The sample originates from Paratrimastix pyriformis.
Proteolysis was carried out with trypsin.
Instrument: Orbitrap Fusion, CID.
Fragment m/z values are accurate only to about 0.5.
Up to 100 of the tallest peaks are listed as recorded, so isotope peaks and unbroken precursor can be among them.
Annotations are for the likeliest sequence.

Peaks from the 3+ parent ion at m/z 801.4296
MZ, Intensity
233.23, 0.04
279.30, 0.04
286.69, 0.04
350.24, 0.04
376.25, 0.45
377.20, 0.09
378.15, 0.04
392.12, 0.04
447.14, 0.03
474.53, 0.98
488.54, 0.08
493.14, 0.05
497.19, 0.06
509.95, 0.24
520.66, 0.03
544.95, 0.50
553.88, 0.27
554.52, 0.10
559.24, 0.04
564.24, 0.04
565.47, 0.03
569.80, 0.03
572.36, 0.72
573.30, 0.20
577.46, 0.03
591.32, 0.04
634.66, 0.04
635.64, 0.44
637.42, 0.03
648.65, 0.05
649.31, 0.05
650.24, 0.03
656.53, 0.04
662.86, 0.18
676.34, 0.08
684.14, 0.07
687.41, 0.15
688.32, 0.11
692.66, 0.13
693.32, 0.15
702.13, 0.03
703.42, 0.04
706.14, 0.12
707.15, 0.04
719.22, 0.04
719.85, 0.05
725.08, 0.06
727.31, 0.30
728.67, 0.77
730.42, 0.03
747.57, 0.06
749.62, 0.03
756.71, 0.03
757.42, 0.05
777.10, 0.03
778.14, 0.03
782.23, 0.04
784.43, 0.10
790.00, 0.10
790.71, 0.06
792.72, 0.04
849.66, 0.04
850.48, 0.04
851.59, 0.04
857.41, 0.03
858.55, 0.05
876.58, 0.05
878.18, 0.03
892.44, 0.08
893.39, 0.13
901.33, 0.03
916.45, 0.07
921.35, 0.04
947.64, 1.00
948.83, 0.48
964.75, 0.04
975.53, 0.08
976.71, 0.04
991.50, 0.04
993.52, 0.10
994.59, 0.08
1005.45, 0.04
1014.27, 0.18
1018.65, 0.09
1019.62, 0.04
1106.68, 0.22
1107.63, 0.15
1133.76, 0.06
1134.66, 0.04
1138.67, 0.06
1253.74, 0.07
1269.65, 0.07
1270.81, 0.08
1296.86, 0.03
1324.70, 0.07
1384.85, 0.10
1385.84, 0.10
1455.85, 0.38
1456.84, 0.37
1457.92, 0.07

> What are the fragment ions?
376.25 -> y(1) +K[TMT6plex] | 572.36 -> y(3) +PV | 687.41 -> y(4) +D | 850.48 -> y(5) +Y | 947.64 -> y(6) +P | 474.53 -> y(6)++ | 1018.65 -> y(7) +A | 509.95 -> y(7)++ | 559.24 -> b(3) +[TMT6plex]-VTE | 892.44 -> b(5) +FW | 993.52 -> b(6) +T | 1106.68 -> b(7) +L | 553.88 -> b(7)++ | 1269.65 -> b(8) +Y | 635.64 -> b(8)++ | 1384.85 -> b(9) +D | 693.32 -> b(9)++ | 1455.85 -> b(10) +A | 728.67 -> b(10)++ | 858.55 -> b(12)++ +PY | 1014.27 -> b(15)++ +DPV | 975.53 -> b(6)-H2O | 377.20 -> y(1) isotope | 573.30 -> y(3) isotope | 948.83 -> y(6) isotope | 976.71 -> b(6)-H2O isotope | 1019.62 -> y(7) isotope | 1107.63 -> b(7) isotope | 1385.84 -> b(9) isotope | 1456.84 -> b(10) isotope

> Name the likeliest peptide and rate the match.
  [TMT6plex]-VTEFWTLYDAPYDPVK[TMT6plex] | 0.99

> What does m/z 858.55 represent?
Ion b(12)++ is the peak at m/z 858.55: the first 12 residues (VTEFWTLYDAPY), charge 2+.

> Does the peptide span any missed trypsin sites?
None were missed.

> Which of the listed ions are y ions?
y1, y3, y4, y5, y6 and y7.

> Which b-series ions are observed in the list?
b3, b5, b6, b7, b8, b9, b10, b12 and b15.